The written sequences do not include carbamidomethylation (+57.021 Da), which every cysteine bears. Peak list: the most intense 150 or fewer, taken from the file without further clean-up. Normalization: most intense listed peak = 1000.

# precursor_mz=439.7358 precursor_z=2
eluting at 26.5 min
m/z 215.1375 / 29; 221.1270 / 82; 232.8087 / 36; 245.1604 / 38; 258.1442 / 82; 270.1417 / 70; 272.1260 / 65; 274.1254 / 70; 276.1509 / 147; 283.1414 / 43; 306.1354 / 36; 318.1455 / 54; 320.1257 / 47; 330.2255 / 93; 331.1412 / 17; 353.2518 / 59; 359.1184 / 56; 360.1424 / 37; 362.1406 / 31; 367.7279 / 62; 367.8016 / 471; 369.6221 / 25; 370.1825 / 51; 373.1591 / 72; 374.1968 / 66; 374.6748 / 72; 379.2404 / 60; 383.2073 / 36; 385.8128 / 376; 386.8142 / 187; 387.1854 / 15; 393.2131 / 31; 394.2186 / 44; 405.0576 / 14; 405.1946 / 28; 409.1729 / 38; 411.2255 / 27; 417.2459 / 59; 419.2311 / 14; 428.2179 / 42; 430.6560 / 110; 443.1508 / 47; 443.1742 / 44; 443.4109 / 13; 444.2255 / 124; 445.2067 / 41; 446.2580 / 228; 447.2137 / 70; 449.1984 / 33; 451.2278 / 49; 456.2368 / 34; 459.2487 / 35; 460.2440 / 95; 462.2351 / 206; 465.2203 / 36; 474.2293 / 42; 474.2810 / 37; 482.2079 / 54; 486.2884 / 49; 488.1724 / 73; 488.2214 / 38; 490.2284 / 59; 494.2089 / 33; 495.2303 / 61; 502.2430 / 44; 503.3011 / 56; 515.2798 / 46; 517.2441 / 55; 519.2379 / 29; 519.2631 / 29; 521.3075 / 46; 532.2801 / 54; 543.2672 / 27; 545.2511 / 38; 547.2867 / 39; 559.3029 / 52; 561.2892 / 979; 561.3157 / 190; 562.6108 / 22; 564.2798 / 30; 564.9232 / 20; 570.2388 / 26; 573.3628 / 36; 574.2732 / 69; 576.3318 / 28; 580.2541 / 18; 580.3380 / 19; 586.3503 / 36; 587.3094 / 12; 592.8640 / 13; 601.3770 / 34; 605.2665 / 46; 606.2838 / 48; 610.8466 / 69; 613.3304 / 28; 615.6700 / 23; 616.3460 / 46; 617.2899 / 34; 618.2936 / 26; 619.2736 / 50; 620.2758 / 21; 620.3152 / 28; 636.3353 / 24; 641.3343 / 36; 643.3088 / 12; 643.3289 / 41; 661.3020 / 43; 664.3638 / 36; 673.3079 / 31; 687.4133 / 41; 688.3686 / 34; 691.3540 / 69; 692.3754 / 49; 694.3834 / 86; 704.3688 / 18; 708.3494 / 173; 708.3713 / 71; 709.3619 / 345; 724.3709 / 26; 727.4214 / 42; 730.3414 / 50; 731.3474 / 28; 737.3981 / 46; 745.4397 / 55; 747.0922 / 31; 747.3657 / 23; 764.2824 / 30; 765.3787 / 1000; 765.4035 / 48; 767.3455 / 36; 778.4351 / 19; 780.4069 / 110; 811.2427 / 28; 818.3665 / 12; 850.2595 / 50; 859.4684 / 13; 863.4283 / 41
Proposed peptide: IGFDGIEK
Confidence in the match: 99%
Theoretical neutral mass: 877.4545 Da
Precursor mass error: +2.9 ppm
Cleavages seen: 6 of 7
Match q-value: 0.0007
Observed mass: 877.457 Da
Order not shown by the fragments: E7-K8
Peak assignments: y2-H2O 258.1442, y2 276.1509, y7-NH3 2+ 374.6748, y4 446.2580, a5 462.2351, b5 490.2284, y5-H2O 543.2672, y5 561.2892, y6 708.3494, y7-H2O 747.3657, y7 765.3787

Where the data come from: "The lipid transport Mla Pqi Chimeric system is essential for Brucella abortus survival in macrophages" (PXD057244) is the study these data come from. Sample species: Brucella abortus. Sample details: material: cell lysate; extract: Strep-tag affinity pull-down of MpcA (MagStrep XT beads). Digest: trypsin. Measurements were performed with timsTOF Pro as the instrument.